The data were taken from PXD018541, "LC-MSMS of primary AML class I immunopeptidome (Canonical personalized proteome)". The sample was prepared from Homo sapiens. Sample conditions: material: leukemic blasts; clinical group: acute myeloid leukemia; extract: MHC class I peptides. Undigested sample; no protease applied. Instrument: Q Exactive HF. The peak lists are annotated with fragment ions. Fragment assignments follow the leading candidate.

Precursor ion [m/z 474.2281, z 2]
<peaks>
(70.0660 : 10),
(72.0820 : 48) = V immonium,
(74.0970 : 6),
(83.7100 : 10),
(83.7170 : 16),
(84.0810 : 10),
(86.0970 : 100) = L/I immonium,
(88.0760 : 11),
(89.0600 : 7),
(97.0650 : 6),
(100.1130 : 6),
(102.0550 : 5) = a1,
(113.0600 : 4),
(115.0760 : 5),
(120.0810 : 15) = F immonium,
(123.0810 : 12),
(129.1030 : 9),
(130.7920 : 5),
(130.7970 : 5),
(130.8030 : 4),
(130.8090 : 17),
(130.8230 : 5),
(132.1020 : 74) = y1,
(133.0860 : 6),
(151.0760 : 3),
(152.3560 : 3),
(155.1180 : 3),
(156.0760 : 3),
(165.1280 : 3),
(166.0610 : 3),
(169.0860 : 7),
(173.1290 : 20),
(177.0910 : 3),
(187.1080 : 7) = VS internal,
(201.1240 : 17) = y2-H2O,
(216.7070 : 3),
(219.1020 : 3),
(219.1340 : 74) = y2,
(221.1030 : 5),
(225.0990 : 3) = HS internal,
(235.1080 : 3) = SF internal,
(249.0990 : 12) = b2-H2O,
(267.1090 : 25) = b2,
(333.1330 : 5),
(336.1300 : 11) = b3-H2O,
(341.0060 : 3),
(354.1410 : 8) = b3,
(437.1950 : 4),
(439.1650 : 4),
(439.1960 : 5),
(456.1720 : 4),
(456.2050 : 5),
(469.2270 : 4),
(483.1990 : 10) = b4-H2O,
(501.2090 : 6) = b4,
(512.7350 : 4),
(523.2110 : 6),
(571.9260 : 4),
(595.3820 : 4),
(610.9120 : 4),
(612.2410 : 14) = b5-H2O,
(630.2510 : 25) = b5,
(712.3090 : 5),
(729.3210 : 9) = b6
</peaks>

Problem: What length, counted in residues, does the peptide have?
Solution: Peptide length = 8 residues.

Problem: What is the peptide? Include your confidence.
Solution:
#1 EHSFEVSL (99%)